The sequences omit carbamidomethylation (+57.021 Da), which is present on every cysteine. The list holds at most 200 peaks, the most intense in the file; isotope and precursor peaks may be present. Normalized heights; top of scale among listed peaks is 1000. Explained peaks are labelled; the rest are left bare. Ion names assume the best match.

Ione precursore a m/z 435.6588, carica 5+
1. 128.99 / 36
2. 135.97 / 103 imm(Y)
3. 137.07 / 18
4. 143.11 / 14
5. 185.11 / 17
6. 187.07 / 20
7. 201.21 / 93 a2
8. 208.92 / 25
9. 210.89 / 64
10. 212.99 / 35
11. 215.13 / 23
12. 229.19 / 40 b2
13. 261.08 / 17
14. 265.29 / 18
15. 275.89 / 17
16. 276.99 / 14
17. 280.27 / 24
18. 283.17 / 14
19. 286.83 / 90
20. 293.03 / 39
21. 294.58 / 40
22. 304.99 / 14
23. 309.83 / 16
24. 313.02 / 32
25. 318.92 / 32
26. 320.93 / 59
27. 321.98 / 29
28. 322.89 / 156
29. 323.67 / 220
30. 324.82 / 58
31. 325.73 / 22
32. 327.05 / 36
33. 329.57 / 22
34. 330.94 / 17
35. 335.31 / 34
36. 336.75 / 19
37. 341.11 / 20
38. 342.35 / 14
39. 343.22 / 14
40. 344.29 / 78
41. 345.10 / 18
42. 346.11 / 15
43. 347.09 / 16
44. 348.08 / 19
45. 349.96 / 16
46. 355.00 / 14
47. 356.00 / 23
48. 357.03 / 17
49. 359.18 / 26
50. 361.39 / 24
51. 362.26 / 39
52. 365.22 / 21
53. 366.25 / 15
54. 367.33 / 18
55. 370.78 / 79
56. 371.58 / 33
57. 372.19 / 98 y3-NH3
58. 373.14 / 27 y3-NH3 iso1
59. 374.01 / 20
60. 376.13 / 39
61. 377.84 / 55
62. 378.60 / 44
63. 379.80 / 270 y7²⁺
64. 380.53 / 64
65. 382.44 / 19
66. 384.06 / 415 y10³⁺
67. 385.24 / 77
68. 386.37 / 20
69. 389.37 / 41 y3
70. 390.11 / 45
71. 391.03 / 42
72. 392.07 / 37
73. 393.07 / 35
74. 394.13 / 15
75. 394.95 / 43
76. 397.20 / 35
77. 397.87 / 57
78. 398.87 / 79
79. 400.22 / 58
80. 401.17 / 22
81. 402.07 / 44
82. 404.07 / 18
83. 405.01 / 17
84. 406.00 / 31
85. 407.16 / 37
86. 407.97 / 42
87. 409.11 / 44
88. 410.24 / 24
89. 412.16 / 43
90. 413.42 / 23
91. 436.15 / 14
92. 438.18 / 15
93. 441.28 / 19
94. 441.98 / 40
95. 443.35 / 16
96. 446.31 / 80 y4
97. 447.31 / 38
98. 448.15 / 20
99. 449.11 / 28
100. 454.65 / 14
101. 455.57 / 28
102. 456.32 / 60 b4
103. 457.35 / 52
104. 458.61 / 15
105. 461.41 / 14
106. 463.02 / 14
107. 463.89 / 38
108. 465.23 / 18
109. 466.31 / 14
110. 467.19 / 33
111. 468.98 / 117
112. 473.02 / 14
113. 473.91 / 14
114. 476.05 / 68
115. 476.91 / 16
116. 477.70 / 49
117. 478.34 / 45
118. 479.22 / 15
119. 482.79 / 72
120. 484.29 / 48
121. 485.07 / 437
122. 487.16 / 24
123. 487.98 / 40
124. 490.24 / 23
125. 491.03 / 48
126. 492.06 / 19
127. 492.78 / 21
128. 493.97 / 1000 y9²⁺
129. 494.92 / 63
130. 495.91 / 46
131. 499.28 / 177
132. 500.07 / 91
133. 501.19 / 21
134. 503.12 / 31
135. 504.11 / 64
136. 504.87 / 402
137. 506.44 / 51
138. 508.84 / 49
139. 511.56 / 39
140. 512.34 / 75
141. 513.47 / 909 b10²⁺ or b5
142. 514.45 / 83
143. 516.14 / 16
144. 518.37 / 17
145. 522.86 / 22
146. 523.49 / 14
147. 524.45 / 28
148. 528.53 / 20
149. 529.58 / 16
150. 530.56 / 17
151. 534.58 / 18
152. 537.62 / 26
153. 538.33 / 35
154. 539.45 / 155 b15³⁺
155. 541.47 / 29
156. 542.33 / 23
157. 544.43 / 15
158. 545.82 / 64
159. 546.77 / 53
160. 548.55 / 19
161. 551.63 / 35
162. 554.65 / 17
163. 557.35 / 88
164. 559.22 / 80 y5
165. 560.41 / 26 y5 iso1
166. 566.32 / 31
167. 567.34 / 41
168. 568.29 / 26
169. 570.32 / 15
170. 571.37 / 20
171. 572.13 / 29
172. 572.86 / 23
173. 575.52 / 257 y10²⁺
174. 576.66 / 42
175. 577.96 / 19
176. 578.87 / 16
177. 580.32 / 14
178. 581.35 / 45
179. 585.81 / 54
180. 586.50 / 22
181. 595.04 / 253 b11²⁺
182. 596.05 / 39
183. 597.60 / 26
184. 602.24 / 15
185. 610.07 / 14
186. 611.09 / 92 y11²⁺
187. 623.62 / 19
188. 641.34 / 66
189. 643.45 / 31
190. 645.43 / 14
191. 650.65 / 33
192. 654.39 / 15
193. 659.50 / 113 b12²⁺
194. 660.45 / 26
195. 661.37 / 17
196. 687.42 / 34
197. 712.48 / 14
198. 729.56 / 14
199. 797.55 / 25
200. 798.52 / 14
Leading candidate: DIRAGKVITAYEVAKLGKNK (99%)
Backbone bonds with an ion: 10 of 19
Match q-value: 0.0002
Protein match: Protein sds23/moc1 (sds23, Q09826)
Position in protein: 123-142
Residues the ladder does not order: D1-I2, R3-A4, G5-T9, A14-K15, K18-K20

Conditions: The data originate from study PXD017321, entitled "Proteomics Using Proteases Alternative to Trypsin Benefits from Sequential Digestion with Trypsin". The material is from Schizosaccharomyces pombe OY26. Recorded for this sample: strain: oy26; material: whole cell lysate; extract: in-gel digest with AspN. The digestion used Asp-N. The mass spectrometer used was LTQ Orbitrap Elite, with CID as the fragmentation method. Expect fragment mass errors of up to 0.5 m/z.